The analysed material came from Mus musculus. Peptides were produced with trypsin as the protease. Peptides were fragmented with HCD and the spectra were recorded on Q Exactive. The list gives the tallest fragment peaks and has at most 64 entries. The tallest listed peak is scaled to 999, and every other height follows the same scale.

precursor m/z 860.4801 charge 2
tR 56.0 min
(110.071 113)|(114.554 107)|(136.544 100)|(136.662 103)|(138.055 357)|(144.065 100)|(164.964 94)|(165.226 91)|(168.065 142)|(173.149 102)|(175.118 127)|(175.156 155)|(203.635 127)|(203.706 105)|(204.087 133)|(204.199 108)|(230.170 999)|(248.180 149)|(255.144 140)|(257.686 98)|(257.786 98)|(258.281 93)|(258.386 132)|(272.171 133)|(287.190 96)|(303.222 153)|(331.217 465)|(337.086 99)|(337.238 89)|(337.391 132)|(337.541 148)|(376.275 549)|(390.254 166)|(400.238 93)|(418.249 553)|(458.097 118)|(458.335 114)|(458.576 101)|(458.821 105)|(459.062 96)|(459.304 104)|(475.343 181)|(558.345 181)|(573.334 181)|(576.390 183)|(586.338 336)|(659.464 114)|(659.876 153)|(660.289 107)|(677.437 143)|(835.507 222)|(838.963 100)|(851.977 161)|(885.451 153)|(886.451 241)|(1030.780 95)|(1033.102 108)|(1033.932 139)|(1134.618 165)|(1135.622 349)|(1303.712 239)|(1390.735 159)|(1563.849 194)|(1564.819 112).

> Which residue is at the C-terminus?
Lysine, symbol K.

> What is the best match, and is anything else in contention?
1. [TMT6plex]-TSPAPSDSATTVK[TMT6plex]	confident, 99%

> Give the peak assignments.
230.170: tag ion
303.222: a1
331.217: b1
376.275: y1
390.254: a2
400.238: b2-18
418.249: b2
475.343: y2
558.345: a4
576.390: y3
586.338: b4
677.437: y4
835.507: y6
885.451: b7
1134.618: y9

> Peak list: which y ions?
y1, y2, y3, y4, y6 and y9.

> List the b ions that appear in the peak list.
b1, b2, b4 and b7.